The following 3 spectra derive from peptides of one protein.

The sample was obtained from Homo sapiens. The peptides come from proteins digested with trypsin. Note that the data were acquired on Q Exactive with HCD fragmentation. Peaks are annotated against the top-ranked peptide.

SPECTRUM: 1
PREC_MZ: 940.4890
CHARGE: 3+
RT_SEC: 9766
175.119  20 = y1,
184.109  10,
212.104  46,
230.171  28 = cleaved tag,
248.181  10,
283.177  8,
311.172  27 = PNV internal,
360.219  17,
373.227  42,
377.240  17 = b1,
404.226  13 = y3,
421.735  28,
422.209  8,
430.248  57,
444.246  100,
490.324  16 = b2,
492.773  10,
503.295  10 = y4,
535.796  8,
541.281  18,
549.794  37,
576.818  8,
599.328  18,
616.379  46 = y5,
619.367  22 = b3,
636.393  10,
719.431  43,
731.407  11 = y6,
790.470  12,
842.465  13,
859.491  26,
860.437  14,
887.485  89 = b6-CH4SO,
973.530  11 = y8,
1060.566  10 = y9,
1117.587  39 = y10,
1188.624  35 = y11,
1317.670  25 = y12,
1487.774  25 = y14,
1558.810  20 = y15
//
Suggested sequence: (tmt)-FLEM(ox)ANPNVAGLEAGSIEDIVTQR
Posterior probability: 0.99
Could also be: -

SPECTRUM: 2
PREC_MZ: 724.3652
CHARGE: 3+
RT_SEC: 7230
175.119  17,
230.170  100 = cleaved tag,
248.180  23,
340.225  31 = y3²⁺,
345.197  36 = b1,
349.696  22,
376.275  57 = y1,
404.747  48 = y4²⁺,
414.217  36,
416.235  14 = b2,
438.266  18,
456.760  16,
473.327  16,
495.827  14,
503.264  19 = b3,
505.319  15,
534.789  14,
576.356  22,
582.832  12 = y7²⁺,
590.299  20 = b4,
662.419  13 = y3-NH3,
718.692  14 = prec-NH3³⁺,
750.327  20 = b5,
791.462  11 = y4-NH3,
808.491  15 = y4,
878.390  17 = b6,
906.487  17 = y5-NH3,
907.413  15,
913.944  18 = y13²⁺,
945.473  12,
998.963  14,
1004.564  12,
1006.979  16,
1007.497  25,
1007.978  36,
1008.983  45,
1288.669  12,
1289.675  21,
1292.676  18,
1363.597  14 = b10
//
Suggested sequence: (tmt)-DASSC(cam)QEQLDEFRK(tmt)
Posterior probability: 0.99
Could also be: -

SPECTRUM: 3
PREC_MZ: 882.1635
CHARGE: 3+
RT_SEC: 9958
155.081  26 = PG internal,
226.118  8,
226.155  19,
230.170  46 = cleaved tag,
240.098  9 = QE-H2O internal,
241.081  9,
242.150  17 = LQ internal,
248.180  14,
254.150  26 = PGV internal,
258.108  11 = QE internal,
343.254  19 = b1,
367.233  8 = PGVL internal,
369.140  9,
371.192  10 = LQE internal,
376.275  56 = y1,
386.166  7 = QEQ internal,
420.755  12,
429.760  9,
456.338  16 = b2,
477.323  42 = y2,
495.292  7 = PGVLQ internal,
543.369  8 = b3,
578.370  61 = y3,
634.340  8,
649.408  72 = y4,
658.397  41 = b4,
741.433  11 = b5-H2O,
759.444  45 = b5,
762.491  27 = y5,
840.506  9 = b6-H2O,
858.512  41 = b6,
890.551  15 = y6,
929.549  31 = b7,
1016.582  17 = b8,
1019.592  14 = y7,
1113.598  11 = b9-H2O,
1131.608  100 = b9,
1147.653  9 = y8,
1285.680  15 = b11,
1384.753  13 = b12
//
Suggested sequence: (tmt)-LLSDTVASDPGVLQEQLATTK(tmt)
Posterior probability: 0.99
Could also be: -

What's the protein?
Microtubule-actin cross-linking factor 1, isoforms 1/2/3/4/5 (MACF1, Q9UPN3).